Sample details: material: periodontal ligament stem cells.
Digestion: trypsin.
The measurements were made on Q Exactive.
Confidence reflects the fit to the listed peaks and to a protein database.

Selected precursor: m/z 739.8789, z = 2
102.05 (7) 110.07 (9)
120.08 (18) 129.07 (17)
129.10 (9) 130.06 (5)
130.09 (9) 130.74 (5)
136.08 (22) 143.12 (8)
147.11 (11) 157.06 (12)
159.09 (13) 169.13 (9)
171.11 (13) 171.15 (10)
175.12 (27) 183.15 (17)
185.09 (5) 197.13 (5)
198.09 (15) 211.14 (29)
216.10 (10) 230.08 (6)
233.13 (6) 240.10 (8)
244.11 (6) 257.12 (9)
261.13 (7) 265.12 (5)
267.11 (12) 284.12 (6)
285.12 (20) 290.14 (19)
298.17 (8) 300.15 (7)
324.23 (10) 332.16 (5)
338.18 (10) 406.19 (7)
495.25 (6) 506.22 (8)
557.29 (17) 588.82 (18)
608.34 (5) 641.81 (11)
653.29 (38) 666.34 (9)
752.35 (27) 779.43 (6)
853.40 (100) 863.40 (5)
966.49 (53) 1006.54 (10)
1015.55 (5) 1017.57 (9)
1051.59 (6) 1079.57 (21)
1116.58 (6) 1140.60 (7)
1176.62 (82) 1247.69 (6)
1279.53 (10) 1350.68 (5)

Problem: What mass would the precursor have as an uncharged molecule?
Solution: 1477.743 Da; that is (m/z − 1.00728) times 2.

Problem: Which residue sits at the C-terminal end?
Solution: R, arginine.

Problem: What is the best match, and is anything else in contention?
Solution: GASSPLITVFTDDR, almost certain

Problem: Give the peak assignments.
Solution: 120.08 is Imm-F | 129.07 is b2 | 175.12 is y1 | 183.15 is int PL-CO | 185.09 is int SP | 198.09 is b3-H2O | 211.14 is int PL | 216.10 is b3 | 285.12 is b4-H2O | 290.14 is y2 | 298.17 is int SPL | 324.23 is int PLI | 495.25 is b6-H2O | 506.22 is y4 | 588.82 is y10++ | 608.34 is b7-H2O | 653.29 is y5 | 752.35 is y6 | 853.40 is y7 | 966.49 is y8 | 1079.57 is y9 | 1176.62 is y10 | 1350.68 is y12

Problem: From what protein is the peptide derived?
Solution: Prealbumin-like fold domain-containing protein (LOC489992, A0A8C0RMM5), residues 825 to 838.

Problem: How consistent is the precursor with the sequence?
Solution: The deviation from the calculated m/z of 739.8779 is +1.3 ppm.

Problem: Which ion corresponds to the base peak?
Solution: m/z 853.40 = y7; the last 7 residues (TVFTDDR), charge 1+.